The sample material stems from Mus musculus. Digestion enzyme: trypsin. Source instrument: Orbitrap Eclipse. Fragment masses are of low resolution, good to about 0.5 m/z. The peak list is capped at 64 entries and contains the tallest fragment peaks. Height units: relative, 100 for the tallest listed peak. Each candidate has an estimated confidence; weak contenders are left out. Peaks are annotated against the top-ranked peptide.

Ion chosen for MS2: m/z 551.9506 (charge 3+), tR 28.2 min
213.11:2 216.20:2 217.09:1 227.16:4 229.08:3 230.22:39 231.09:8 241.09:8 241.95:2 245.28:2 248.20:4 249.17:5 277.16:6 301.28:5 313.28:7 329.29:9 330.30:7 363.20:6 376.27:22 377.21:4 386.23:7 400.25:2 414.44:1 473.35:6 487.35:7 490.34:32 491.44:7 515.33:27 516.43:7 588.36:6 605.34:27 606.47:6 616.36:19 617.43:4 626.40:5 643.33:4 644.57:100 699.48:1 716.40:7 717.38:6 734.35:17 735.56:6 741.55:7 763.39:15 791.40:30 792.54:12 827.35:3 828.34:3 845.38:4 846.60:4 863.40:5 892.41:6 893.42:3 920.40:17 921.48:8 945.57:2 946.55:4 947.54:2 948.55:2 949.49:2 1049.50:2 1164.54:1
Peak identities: 376.27 = y1 | 490.34 = y2 | 605.34 = y3 | 734.35 = y4 | 863.40 = y5 | 329.29 = b1 | 386.23 = b2 | 515.33 = b3 | 791.40 = b5 | 920.40 = b6 | 1049.50 = b7 | 1164.54 = b8 | 473.35 = y2-NH3 | 588.36 = y3-NH3 | 716.40 = y4-H2O | 845.38 = y5-H2O | 301.28 = a1 | 487.35 = a3 | 616.36 = a4 | 763.39 = a5 | 377.21 = y1 isotope | 491.44 = y2 isotope | 606.47 = y3 isotope | 792.54 = b5 isotope | 921.48 = b6 isotope
Best hit: (tmt)-VGEEFEEDNK(tmt) - high
Calculated monoisotopic mass: 1652.8299 Da; Intensity explained: 52%; Bonds covered: 8 of 9; Protein: Retinoid-binding protein 7 (Rbp7, Q9EPC5); Neutral mass: 1652.830 Da